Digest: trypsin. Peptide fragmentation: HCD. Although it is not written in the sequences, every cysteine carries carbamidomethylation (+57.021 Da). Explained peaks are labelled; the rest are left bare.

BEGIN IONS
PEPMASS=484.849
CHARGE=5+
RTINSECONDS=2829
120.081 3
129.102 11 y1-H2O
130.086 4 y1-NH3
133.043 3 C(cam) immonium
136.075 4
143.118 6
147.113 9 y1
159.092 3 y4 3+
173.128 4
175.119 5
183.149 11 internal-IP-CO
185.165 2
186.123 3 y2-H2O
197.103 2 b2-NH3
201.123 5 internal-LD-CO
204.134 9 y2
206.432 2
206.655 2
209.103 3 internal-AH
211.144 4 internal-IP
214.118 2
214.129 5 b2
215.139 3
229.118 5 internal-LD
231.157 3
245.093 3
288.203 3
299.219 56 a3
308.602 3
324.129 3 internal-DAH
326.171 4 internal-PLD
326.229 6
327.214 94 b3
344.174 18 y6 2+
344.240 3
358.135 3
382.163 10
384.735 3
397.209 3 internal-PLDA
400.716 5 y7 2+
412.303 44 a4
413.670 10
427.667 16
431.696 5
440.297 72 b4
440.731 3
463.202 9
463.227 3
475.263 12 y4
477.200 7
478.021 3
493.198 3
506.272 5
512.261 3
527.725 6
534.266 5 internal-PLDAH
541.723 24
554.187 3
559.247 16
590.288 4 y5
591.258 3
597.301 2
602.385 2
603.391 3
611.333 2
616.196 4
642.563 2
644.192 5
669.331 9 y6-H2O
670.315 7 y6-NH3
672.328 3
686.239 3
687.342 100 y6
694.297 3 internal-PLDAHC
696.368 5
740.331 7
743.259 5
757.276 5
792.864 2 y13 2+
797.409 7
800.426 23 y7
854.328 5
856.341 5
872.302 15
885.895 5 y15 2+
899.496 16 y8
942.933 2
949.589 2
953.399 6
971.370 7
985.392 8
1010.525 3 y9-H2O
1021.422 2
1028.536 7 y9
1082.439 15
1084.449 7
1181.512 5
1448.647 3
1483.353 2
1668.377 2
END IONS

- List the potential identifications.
  RGIIPLDAHCCVEVLPDRDGK (very high, 99%)

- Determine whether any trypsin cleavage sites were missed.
  It contains 2, located after R1 and R18.

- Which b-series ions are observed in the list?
  b2, b3 and b4.